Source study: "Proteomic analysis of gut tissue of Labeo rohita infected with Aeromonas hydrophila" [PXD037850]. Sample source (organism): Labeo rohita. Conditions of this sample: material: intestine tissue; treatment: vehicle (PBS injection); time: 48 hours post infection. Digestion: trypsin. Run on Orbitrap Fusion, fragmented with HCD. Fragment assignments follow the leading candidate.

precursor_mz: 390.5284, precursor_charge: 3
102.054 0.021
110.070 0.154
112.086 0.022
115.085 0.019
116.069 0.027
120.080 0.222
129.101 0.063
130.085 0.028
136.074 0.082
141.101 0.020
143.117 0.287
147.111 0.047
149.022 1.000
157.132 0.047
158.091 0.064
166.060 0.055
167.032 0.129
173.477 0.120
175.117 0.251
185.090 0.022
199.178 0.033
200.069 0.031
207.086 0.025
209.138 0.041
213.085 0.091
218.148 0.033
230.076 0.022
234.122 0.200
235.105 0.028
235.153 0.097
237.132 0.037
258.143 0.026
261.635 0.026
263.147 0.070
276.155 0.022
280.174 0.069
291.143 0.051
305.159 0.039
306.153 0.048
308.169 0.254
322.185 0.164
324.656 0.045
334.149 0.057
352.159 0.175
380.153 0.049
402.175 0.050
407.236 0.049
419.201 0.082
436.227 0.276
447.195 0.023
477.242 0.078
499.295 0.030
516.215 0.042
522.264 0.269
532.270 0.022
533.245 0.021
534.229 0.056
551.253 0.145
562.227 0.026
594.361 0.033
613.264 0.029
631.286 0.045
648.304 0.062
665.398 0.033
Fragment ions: 110.070 imm H | 112.086 imm R-NH3 | 120.080 imm F | 143.117 a1 | 158.091 y1-NH3 | 175.117 y1 | 185.090 internal DP-CO | 209.138 internal HV-CO | 213.085 internal DP | 230.076 internal DN | 237.132 internal HV | 261.635 b4^2+ | 280.174 a2 | 305.159 y2-NH3 | 308.169 b2 | 322.185 y2 | 324.656 y5^2+ | 352.159 internal HVD | 407.236 b3 | 419.201 y3-NH3 | 436.227 y3 | 522.264 b4 | 533.245 y4-H2O | 534.229 y4-NH3 | 551.253 y4 | 648.304 y5
Likeliest peptide: [+57.0215]-LHVDPDNFR
Confidence: 50%
Other contenders: LH[+57.0215]VDPDNFR - 25%